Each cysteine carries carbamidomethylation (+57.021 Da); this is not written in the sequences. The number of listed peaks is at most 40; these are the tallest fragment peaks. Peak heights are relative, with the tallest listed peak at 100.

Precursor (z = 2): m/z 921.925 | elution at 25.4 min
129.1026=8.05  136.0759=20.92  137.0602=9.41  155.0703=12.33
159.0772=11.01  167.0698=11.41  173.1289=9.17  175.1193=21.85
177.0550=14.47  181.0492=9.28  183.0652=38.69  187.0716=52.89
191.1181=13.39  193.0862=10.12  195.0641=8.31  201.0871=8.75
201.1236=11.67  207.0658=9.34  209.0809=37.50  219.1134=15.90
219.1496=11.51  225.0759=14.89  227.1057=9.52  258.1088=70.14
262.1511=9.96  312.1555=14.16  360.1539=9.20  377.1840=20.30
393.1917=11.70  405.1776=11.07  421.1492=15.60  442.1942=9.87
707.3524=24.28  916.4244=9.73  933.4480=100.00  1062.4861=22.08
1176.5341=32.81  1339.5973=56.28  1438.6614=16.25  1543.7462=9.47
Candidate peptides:
- GEAFVYNEPESQVMSR | 99%
Modifications: none; Bonds covered: 11 of 15; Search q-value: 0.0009; Organism: Saccharomyces cerevisiae; Order taken from the database: G1-E2, P9-E10, S11-V13
Fragment annotation:
136.08 → immonium Y
159.08 → a2
175.12 → y1
187.07 → b2
191.12 → internal AF-CO
201.09 → internal EA
219.11 → internal AF
258.11 → b3
262.15 → y2
377.18 → a4
393.19 → y3
405.18 → b4
442.19 → internal PESQ
707.35 → y6
916.42 → y8-NH3
933.45 → y8
1062.49 → y9
1176.53 → y10
1339.60 → y11
1438.66 → y12

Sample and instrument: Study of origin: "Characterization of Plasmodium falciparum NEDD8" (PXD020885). Sample organism: Saccharomyces cerevisiae. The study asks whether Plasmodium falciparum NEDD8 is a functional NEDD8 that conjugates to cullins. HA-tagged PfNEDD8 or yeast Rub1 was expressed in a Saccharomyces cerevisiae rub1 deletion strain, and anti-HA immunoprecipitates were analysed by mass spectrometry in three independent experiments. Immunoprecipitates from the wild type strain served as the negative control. Cleavage enzyme: trypsin. For these measurements the instrument was Q Exactive HF and fragmentation was done by HCD.